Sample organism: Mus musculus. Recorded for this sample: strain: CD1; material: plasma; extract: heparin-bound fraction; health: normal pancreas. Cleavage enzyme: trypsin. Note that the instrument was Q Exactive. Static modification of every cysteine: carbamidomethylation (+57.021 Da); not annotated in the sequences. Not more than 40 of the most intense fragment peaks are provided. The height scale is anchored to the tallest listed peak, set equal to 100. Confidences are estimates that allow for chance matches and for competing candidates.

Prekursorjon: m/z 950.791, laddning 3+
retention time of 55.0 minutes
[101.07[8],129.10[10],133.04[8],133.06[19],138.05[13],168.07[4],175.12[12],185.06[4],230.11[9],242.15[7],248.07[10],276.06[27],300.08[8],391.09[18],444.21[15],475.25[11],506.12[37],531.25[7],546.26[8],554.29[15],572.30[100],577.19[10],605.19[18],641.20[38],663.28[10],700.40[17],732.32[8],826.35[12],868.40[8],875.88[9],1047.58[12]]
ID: DCDDVLQTQTSGAQNGIFSIKPPGSSK - 90%
PTMs: only the fixed ones
Elemental formula: C119H192N34O45S
Backbone bonds with an ion: 8 of 26
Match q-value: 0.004
Protein: Fibrinogen alpha chain (Fga, E9PV24)
Neutral mass: 2849.351 Da
Order not fixed by the main ion series: D1-C2, L6-I17, F18-I20, P23-K27
Matched peaks: 101.07 imm Q, 129.10 y1-H2O, 133.04 imm C(cam), 230.11 QT internal, 242.15 LQ internal, 248.07 a2, 276.06 b2, 391.09 b3, 475.25 y5, 506.12 b4, 554.29 y6-H2O, 572.30 y6, 577.19 a5, 605.19 b5, 700.40 y7, 1047.58 y10